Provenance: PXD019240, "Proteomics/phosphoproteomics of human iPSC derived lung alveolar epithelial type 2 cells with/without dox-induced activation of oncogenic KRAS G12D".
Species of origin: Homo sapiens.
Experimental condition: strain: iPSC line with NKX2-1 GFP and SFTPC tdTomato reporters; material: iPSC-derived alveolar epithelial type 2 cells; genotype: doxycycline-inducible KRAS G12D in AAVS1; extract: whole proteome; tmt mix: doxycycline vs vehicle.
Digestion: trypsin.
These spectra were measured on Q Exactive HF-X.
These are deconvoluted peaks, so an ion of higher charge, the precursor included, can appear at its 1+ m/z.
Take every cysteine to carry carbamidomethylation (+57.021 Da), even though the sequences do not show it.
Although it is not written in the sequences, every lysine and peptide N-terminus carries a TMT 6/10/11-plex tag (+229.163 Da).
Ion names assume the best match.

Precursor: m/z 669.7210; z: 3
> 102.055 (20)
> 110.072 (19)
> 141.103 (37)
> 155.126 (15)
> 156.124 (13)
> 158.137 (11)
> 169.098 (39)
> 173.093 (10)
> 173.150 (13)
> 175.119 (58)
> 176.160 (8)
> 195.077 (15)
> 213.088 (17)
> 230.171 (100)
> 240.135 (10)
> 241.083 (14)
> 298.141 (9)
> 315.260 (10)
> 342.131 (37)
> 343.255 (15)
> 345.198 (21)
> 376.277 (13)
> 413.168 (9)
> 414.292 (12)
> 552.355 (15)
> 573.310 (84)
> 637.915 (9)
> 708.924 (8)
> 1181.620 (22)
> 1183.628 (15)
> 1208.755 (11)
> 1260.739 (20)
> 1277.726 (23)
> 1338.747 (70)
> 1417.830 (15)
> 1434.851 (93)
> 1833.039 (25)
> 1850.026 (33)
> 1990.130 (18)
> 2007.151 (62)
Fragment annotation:
  175.119 y1
  1208.755 y6
  1434.851 y8
  345.198 b1
  573.310 b3
  1833.039 b10
  1417.830 y8-NH3
  708.924 y8-H2O²⁺
  2007.151 precursor
  342.131 int DPE
  102.055 imm. E
  230.171 cleaved tag
Putative peptide: DIDPEGKKFDR
Est. probability: 0.90
Calculated mass: 2006.1405 Da
Mass error: +0.3 ppm
Share of listed intensity explained: 51%
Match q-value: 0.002
Taxon: Homo sapiens
Order taken from the database: I2-D3, P4-E5, G6-D10